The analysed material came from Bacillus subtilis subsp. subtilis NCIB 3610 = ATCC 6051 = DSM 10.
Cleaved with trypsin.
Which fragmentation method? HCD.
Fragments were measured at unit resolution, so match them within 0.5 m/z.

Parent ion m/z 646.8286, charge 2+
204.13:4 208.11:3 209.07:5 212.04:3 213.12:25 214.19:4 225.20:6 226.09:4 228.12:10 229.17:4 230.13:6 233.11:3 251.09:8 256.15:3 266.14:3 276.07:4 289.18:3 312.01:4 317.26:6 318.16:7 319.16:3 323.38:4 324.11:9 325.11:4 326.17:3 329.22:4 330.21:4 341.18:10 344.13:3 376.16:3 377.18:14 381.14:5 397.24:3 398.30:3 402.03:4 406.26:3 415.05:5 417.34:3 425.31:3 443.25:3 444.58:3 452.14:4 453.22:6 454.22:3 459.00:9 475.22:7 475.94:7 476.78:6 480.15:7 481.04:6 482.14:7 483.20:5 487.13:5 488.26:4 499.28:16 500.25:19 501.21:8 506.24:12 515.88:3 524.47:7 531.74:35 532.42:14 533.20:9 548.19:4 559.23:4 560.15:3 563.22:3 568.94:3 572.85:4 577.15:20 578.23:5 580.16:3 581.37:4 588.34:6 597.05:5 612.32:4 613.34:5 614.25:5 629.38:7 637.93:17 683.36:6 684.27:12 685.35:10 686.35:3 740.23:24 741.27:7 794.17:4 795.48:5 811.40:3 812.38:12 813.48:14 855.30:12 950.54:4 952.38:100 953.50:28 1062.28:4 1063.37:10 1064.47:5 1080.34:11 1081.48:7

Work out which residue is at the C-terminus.
That is arginine (R).

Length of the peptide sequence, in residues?
Peptide length = 11 residues.

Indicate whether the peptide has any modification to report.
Nope.

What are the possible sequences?
IVQPDYAETTR
Chance of being right: 99%

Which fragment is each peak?
* 952.38 = y8
* 531.74 = y9-18^2
* 953.50 = y8 iso1
* 213.12 = b2
* 740.23 = y6
* 577.15 = y5
* 637.93 = prec-18^2
* 377.18 = y3
* 506.24 = y4
* 855.30 = y7
* 1080.34 = y9
* 1063.37 = y9-17
* 341.18 = b3
* 324.11 = b3-17
* 741.27 = y6 iso1
* 1081.48 = y9 iso1
* 1064.47 = y9-17 iso1
* 578.23 = y5 iso1
* 276.07 = y2
* 559.23 = y5-18

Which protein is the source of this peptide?
Spore coat protein O (cotO, O31622), residues 18 to 28.

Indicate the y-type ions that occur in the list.
y2, y3, y4, y5, y6, y7, y8 and y9.

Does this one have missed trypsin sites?
None were missed.